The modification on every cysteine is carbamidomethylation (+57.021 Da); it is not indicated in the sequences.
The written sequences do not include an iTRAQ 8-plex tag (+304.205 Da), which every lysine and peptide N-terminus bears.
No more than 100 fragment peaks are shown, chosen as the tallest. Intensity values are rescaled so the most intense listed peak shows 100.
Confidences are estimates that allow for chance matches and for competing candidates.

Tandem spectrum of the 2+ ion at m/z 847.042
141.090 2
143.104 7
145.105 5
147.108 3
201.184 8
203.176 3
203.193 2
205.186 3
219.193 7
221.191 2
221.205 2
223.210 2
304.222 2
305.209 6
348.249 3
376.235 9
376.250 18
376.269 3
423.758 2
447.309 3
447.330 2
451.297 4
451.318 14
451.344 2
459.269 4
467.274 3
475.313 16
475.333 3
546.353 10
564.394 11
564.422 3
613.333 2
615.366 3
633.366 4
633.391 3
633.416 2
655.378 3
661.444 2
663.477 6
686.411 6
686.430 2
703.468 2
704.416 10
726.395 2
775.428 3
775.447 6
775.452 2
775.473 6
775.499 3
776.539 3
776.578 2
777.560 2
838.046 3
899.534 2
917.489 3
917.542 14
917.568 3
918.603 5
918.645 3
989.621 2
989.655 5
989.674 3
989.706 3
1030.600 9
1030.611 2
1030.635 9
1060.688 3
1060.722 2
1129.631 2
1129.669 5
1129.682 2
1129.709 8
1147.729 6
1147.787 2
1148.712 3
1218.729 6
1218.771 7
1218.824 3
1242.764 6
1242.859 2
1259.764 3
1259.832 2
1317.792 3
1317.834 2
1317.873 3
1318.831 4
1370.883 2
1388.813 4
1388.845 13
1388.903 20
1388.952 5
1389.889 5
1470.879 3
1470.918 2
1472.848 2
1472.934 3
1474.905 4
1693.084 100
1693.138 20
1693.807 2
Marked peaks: 451.32: y1, 564.39: y2, 663.48: y3, 918.65: y6, 989.67: y7, 1060.69: y8, 1147.73: y9, 1218.77: y10, 1317.83: y11, 376.25: b1, 475.31: b2, 546.35: b3, 633.39: b4, 704.42: b5, 775.45: b6, 917.54: b8, 1030.61: b9, 1129.68: b10, 1242.76: b11, 451.30: y6-NH3^2, 1129.71: y9-H2O, 615.37: b4-H2O, 686.41: b5-H2O, 899.53: b8-H2O, 348.25: a1, 447.33: a2, 838.05: parent-H2O^2, 1693.08: parent, 305.21: cleaved tag
Putative peptide: AVASAAAALVLK - 99%
Molecular formula: C63[13C]14H137N19[15N]2O20
Theoretical neutral mass: 1692.0759 Da
Matched intensity: 49%
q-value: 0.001
From protein: Talin 1 (TLN1, A0ABI7X3Y4)
Protein positions: 691-702
Species: Felis catus
Observed mass: 1692.069 Da
Order not shown by the fragments: none

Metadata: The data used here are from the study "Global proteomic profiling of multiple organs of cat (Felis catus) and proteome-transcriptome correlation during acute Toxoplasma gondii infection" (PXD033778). The sample was taken from Felis catus. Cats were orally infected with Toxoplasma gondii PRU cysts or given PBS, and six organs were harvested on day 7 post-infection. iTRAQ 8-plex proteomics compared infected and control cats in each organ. Sample details: time: 7 days post-infection. Enzymatic digestion was performed using trypsin. Instrument | TripleTOF 5600.